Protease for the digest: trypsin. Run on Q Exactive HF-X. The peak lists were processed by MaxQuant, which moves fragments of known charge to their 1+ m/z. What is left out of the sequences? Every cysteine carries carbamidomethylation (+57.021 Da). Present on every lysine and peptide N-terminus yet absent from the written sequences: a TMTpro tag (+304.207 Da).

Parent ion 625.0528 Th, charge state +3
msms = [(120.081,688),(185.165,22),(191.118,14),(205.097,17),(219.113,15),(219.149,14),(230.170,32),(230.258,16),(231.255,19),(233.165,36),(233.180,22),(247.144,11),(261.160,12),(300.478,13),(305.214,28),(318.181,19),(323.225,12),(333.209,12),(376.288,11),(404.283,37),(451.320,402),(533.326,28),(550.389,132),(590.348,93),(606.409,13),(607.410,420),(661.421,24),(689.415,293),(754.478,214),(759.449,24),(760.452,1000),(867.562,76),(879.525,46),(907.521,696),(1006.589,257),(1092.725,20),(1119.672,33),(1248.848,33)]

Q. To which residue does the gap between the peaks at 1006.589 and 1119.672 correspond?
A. The separation is 113.083, consistent with leucine or isoleucine (L/I) at residue mass 113.084.

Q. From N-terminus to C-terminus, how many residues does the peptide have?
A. Residue count: 12.

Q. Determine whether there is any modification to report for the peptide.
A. Nope.

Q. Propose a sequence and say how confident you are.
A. {"VEGVAFVLFGVK": "99%"}

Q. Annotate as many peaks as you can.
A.
120.081 imm(F)
191.118 int. AF-CO
205.097 int. FG
219.113 int. AF
219.149 int. FV-CO
233.165 int. LF-CO
247.144 int. FV
261.160 int. LF
305.214 whole tag
318.181 int. VAF
376.288 a1
404.283 b1
451.320 y1
533.326 b2
550.389 y2
590.348 b3
607.410 y3
661.421 a4
689.415 b4
754.478 y4
760.452 b5
867.562 y5
879.525 a6
907.521 b6
1006.589 b7
1119.672 b8